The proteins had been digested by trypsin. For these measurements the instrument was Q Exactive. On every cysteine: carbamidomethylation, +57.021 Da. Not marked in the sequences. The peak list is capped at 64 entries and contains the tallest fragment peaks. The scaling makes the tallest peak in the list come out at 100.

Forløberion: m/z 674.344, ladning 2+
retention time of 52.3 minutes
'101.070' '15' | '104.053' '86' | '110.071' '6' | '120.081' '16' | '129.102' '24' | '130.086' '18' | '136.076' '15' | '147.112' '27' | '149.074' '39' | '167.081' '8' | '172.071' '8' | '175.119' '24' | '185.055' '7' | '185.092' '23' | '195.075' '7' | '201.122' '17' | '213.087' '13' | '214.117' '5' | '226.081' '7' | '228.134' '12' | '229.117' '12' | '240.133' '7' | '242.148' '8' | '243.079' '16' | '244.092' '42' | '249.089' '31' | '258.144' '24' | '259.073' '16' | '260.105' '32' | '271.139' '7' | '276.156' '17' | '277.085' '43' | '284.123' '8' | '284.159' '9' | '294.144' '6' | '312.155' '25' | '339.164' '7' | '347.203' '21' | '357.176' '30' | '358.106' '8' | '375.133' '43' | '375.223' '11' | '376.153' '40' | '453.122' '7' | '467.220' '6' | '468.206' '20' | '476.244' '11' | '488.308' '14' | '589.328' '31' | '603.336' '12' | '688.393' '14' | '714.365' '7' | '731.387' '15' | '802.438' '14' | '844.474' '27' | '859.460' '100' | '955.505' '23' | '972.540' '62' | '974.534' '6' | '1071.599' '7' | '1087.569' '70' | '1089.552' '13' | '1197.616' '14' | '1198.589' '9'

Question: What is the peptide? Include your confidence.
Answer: M(ox)EVQLQDLVEK [almost certain]

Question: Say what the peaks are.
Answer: immonium M 104.053, y8 972.540, b2 277.085, b3 376.153, a2 249.089, int. EVQ 357.176, y1 147.112, y7 844.474, b3-CH4SO 312.155, y1-H2O 129.102, y2-H2O 258.144, y8-NH3 955.505, y1-NH3 130.086, y2 276.156, b2-H2O 259.073, immonium Q 101.070, y6 731.387, y4 488.308, b2-CH4SO 213.087, y5 603.336, y3 375.223, int. EVQ-H2O 339.164, y9 1071.599, y6-NH3 714.365
Probably mixed in: MQDIGNVLETAR, charge 2, m/z 673.84; its peaks: y1 175.119, b2 260.105, y3 347.203, b3 375.133, y4 476.244, y5 589.328, y6 688.393, y7 802.438, y8 859.460, y10 1087.569